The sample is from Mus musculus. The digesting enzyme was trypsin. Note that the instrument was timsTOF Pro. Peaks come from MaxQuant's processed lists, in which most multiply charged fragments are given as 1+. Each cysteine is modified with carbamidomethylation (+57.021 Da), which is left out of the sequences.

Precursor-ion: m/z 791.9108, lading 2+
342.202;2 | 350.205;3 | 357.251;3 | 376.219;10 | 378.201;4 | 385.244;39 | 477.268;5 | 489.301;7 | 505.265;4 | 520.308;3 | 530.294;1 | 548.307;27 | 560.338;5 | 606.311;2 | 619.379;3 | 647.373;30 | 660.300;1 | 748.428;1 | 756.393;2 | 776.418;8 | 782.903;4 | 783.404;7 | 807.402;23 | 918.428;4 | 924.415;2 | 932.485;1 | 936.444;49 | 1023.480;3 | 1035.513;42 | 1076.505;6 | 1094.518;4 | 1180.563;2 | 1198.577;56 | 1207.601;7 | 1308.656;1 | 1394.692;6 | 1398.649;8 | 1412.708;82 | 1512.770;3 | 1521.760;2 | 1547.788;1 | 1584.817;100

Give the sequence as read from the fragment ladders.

The neutral mass calculated from the precursor m/z 791.9108 and charge 2+ is 1581.807 Da.

Starting from water plus a proton (19.018), the y series reads from the C-terminus:
y ion 376.219: +357.201 = a gap, left open
y ion 489.301: +113.082 = L/I
y ion 560.338: +71.037 = A
y ion 807.402: +247.064 = a gap that could be C(+57.02) + S
y ion 1035.513: +228.111 = a gap that could be D + L/I, or E + V, or M + P
y ion 1198.577: +163.064 = Y
y ion 1412.708: +214.131 = a gap that could be L/I + T
Mass difference, last y ion to MH+: 170.11 = a gap that could be A + V, or G + L/I

b-ion ladder, read starting at the N-terminus, from a single proton (1.007):
b ion 385.244: +384.237 = a gap, left open
b ion 548.307: +163.063 = Y
b ion 647.373: +99.066 = V
b ion 776.418: +129.045 = E
b ion 936.444: +160.026 = C(+57.02)
b ion 1023.480: +87.036 = S
b ion 1094.518: +71.038 = A
b ion 1207.601: +113.083 = L/I
b ion 1308.656: +101.055 = T
Interval from the last b ion to the full peptide (MH+ less H2O): 256.15 = a gap that could be K + Q

The steps fix {170.11}{214.131}YVECSALT{256.15}, where a mass stands for residues that they leave open. Leu and Ile weigh the same, so both are written L.

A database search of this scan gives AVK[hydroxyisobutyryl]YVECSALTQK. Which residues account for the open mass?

Gap 170.11 -> AV (170.106)
Gap 214.131 -> K[hydroxyisobutyryl] (214.132)
Gap 256.15 -> QK (256.154)
Peptide mass: 1581.807 Da (calculated).

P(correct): 90%
Marked peaks: {"350.205": "int K[hydroxyisobutyryl]Y-CO", "357.251": "a3", "376.219": "y3", "378.201": "int K[hydroxyisobutyryl]Y", "385.244": "b3", "477.268": "int VK[hydroxyisobutyryl]Y", "489.301": "y4", "530.294": "b4-H2O", "548.307": "b4", "560.338": "y5", "606.311": "int K[hydroxyisobutyryl]YVE", "619.379": "a5", "647.373": "b5", "748.428": "a6", "756.393": "y12^2+", "776.418": "b6", "782.903": "parent-H2O^2+", "783.404": "parent-NH3^2+", "807.402": "y7", "936.444": "b7", "1023.480": "b8", "1035.513": "y9", "1076.505": "b9-H2O", "1094.518": "b9", "1180.563": "y10-H2O", "1198.577": "y10", "1207.601": "b10", "1308.656": "b11", "1394.692": "y11-H2O", "1412.708": "y11"}